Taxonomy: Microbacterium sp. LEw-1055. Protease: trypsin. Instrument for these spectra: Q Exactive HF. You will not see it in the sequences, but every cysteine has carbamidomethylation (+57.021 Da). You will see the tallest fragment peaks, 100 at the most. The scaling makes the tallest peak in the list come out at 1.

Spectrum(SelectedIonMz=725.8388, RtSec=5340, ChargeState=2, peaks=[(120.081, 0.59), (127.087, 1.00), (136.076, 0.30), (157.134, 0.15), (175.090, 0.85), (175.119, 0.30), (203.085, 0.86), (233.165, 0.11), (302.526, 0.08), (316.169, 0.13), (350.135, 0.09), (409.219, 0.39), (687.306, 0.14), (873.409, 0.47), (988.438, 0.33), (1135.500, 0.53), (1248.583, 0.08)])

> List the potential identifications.
AMIFDSVYDAYR
Probability correct: 99%
Other contenders: n/a

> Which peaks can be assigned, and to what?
{"imm(F)": 120.081, "imm(Y)": 136.076, "a2": 175.090, "y1": 175.119, "b2": 203.085, "b3": 316.169, "internal FDS": 350.135, "y3": 409.219, "y5": 687.306, "y7": 873.409, "y8": 988.438, "y9": 1135.500, "y10": 1248.583}